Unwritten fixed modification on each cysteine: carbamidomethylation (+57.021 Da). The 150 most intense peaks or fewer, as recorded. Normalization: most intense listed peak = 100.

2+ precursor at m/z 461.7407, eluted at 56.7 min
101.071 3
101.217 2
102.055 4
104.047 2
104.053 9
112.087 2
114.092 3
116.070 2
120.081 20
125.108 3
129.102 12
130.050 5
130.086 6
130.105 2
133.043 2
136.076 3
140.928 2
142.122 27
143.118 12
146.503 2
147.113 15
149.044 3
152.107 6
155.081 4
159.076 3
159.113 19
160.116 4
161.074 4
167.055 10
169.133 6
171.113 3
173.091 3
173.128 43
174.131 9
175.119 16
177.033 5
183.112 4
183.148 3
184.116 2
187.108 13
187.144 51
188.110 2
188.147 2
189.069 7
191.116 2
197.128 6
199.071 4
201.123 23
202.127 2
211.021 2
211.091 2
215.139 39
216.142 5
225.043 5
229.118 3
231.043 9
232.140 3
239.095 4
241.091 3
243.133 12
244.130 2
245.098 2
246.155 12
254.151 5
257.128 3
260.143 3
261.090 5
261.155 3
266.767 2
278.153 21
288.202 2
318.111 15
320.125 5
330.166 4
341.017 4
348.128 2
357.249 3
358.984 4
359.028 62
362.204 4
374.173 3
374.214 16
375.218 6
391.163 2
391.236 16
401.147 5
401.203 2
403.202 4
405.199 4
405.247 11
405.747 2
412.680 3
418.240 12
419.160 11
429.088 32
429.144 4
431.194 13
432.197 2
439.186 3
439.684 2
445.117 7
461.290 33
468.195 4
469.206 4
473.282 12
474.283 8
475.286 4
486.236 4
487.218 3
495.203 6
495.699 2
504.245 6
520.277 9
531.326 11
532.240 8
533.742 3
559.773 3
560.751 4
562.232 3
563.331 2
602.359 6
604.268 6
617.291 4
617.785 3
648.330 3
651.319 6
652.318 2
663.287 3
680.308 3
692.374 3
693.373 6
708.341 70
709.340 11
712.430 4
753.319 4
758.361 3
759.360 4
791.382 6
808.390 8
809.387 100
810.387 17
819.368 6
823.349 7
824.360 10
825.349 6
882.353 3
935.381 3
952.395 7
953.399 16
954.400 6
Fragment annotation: 147.113 [y(1)], 278.153 [y(2)], 391.236 [y(3)], 520.277 [y(4)], 651.319 [y(5)], 708.341 [y(6)], 809.387 [y(7)], 405.199 [y(7)^2+], 215.139 [b(2)], 403.202 [b(4)], 532.240 [b(5)], 129.102 [y(1)-18], 130.086 [y(1)-17], 260.143 [y(2)-18], 374.214 [y(3)-17], 791.382 [y(7)-18], 197.128 [b(2)-18], 254.151 [b(3)-18], 758.361 [b(7)-18], 187.144 [a(2)], 504.245 [a(5)], 318.111 [internal GME], 374.173 [internal MEL], 419.160 [internal TGME], 431.194 [internal GMEL], 102.055 [imm(E)], 104.053 [imm(M)], 130.105 [y(1)-18 isotope], 188.147 [a(2) isotope], 216.142 [b(2) isotope], 375.218 [y(3)-17 isotope], 432.197 [internal GMEL isotope], 652.318 [y(5) isotope], 709.340 [y(6) isotope], 810.387 [y(7) isotope]
Proposed sequence: ITGMELMK (very strong)
Theoretical neutral mass: 921.4664 Da | Backbone bonds with an ion: 7 of 7 | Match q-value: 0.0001 | Protein match: acetyl-CoA carboxytransferase (AXG93_223s1210, A0A176W7B8) | Protein's organism: Marchantia polymorpha | Order not shown by the fragments: none

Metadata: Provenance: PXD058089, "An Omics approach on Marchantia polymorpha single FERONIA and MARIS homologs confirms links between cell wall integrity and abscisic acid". The sample was obtained from Marchantia polymorpha. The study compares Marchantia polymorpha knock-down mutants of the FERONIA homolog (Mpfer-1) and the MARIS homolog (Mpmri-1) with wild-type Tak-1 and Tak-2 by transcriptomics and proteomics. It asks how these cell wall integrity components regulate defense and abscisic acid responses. Sample details: run type: fraction series; material: thallus with rhizoids; pooled conditions: Tak-1, Tak-2, Mpfer-1, Mpmri-1; extract: strong cation exchange fractionation; fraction: SCX fraction 5. Enzyme: trypsin. Spectra from Q Exactive Plus, fragmentation method HCD.